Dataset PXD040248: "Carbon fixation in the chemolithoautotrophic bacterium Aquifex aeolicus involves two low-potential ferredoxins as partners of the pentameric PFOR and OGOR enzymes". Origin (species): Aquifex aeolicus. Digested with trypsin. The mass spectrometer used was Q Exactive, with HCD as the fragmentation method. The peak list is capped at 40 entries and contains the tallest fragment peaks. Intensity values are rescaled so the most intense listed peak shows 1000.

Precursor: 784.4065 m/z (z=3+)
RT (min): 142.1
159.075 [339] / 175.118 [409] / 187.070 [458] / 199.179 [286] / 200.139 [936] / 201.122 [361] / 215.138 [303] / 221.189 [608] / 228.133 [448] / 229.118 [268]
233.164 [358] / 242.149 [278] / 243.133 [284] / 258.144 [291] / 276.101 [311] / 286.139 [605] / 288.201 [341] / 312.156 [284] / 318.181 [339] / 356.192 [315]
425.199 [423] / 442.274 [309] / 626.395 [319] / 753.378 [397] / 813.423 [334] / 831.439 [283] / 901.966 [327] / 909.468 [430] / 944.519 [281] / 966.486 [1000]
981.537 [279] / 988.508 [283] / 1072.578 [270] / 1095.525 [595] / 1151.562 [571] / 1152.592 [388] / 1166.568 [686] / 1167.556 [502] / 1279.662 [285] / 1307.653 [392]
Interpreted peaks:
internal-SA 159.08
internal-EG 187.07
a2 200.14
internal-IS 201.12
b2 228.13
internal-IQ 242.15
internal-GIS 258.14
internal-FGI 318.18
b3 356.19
y3 425.20
y6 753.38
b8-H2O 813.42
b8 831.44
y8 909.47
b9 944.52
y9 966.49
b10 1072.58
y10 1095.53
y11 1166.57
y12 1279.66
Best match: NIQFGISALQIAEGGVSQIYDK
Chance of being right: 90%
Modified residues: none; Formula: C105H167N27O34; Calculated mass: 2350.2169 Da; Share of listed intensity explained: 54%; Cleavages seen: 11 of 21; Protein: Flagellin (flaA, O67803); Taxon: Aquifex aeolicus; Neutral mass: 2350.198 Da